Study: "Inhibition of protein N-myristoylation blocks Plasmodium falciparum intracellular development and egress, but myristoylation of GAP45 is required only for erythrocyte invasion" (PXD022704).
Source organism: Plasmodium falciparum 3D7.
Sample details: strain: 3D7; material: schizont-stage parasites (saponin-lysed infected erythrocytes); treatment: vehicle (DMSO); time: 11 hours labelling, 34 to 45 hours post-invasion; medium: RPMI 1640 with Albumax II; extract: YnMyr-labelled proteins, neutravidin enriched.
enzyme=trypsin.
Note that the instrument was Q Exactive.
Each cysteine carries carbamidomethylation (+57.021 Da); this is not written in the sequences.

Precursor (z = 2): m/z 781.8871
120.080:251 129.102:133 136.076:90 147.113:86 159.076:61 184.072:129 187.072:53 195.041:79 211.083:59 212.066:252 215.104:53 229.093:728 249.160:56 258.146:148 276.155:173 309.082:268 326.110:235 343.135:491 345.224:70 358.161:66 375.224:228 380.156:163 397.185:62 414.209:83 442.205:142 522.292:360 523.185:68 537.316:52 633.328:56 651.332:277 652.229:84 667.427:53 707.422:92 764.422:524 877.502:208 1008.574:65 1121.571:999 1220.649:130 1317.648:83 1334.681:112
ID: NNNVDEIIEFVEK (prob. 99%)
Molecular formula: C68H107N17O25
Error: -1.8 ppm
Protein: Signal recognition particle receptor subunit beta (PF3D7_1246800, Q8I4W4)
Order not shown by the fragments: D5-E6
Fragment matches:
- immonium F, 120.080
- y1-H2O, 129.102
- y1, 147.113
- b2-H2O, 211.083
- b2-NH3, 212.066
- internal VD, 215.104
- b2, 229.093
- y2-H2O, 258.146
- y2, 276.155
- b3-NH3, 326.110
- b3, 343.135
- internal DEI, 358.161
- y3, 375.224
- a4, 414.209
- b4, 442.205
- y4, 522.292
- y5-H2O, 633.328
- y5, 651.332
- y6, 764.422
- y7, 877.502
- y9, 1121.571
- y10, 1220.649
- y11-NH3, 1317.648
- y11, 1334.681